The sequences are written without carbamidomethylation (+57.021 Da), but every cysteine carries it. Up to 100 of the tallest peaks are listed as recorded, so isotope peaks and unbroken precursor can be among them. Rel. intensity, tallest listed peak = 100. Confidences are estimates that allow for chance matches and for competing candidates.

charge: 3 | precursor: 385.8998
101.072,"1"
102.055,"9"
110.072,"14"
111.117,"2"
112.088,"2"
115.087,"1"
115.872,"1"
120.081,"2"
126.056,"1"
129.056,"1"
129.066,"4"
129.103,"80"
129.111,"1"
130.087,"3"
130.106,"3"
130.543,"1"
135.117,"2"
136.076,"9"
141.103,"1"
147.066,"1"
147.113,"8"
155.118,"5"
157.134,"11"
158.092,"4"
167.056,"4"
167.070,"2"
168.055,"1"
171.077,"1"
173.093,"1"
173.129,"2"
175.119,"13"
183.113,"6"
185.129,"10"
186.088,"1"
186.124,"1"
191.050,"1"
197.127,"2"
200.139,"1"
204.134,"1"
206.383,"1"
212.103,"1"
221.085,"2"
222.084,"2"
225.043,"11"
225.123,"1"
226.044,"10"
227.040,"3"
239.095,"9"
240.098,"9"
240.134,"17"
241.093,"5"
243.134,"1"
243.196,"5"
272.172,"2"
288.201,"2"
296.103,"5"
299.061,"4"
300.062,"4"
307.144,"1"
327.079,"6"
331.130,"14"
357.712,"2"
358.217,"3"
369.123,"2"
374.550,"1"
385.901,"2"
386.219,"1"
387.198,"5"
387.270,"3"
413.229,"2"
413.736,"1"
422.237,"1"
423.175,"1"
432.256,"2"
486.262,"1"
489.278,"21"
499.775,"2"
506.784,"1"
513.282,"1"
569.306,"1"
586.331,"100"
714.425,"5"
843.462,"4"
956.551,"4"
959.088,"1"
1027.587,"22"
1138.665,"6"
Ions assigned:
| m/z | ion |
|---|---|
| 175.119 | y1 +R |
| 432.256 | y4 +GLS |
| 489.278 | y5 +G |
| 586.331 | y6 +P |
| 714.425 | y7 +K |
| 357.712 | y7++ |
| 843.462 | y8 +E |
| 422.237 | y8++ |
| 956.551 | y9 +L |
| 1027.587 | y10 +A |
| 200.139 | b2 +KA |
| 158.092 | y1-NH3 |
| 569.306 | y6-NH3 |
| 413.229 | y8-H2O++ |
| 183.113 | b2-NH3 |
| 385.901 | precursor+++ |
| 212.103 | PGG internal |
| 102.055 | Imm-E |
| 112.088 | Imm-R-NH3 |
Best hit: KALEKPGGLSR, 99%
Modified residues: none
Molecular formula: C50H90N16O15
Calculated mass: 1154.6772 Da
Precursor error: +0.4 ppm
Backbone bonds with an ion: 8 of 10
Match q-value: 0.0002
Protein's organism: Trypanosoma brucei
Neutral mass: 1154.678 Da
Order not fixed by the main ion series: G8-S10

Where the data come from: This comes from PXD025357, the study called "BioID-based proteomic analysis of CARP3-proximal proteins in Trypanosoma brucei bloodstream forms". The origin of the sample is Trypanosoma brucei. Experimental condition: material: cells; time: bloodstream form. The digesting enzyme was trypsin. Measurements were performed with Q Exactive as the instrument. Note that fragments of known charge are reported as if singly charged.